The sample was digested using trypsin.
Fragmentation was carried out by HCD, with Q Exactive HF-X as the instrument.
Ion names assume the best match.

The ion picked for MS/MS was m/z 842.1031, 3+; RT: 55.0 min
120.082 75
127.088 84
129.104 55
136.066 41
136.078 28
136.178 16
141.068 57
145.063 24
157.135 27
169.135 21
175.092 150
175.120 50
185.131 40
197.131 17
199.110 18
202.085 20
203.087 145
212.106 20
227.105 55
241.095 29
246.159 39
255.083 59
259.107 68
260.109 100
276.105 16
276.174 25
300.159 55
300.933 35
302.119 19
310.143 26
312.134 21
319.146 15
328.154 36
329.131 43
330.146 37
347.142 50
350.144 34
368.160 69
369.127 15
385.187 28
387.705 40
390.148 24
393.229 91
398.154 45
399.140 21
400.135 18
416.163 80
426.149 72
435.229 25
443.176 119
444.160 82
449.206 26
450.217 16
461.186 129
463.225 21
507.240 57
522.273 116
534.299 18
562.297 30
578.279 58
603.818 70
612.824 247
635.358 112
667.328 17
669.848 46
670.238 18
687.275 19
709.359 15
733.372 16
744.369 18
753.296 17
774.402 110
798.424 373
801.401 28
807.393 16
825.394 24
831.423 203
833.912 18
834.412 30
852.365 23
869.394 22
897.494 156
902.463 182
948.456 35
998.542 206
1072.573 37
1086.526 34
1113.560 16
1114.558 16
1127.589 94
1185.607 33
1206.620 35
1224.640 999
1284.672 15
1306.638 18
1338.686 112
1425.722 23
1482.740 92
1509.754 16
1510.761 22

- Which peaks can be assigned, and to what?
  175.120: y1; 450.217: y4; 507.240: y5; 578.279: y6; 774.402: y8; 387.705: y8²⁺; 831.423: y9; 902.463: y10; 1072.573: y12; 185.131: b2; 300.159: b3; 463.225: b4; 562.297: b5; 709.359: b6; 1509.754: b14; 157.135: a2; 435.229: a4; 534.299: a5; 120.082: Imm-F; 136.078: Imm-Y; 1510.761: b14+i

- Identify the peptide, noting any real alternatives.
  IADYVFKPNAEGFGIAGPVAGMSGR (confident)
Apparently also in the isolation window: AMGSNPETVYLEFAR, charge 2, m/z 842.92; its peaks: 203.087: b2; 246.159: y2; 260.109: b3; 347.142: b4; 393.229: y3; 461.186: b5; 522.273: y4; 635.358: y5; 798.424: y6; 897.494: y7; 998.542: y8; 1127.589: y9; 1224.640: y10; 1338.686: y11; 1425.722: y12; 1482.740: y13